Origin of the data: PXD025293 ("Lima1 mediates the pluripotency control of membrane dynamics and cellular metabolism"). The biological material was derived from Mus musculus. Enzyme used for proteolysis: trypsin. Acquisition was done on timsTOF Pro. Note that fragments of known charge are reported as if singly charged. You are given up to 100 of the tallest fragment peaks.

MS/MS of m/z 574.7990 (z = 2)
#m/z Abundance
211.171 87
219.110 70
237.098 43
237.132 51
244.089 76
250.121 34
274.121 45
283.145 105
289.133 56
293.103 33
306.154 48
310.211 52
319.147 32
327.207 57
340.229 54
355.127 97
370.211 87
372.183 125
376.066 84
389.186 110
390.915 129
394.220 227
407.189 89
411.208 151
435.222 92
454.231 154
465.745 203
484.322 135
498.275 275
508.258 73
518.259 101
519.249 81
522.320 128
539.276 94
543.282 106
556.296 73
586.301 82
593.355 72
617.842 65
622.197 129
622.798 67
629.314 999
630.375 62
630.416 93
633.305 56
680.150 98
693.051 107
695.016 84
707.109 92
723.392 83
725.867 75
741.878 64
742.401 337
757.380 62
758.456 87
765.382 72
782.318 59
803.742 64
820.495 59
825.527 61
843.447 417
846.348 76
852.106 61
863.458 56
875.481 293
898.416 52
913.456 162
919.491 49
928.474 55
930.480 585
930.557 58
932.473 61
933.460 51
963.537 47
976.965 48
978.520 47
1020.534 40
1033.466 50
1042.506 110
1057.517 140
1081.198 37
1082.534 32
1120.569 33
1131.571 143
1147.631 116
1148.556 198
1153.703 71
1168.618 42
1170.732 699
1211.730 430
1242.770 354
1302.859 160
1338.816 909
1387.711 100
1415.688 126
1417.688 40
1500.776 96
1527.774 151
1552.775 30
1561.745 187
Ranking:
1) AFSTIMSVHR (confidence 99%)
Error: +2.3 ppm; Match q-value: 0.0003; Measured neutral mass: 1147.583 Da; Order taken from the database: S7-R10
Fragment assignments:
629.314 y5
930.480 y8
843.447 y7
742.401 y6
498.275 y4
394.220 y3-NH3
465.745 y8^2
913.456 y8-NH3
389.186 b4-H2O
539.276 y9^2
407.189 b4
219.110 b2
633.305 b6-H2O
306.154 y5-H2O^2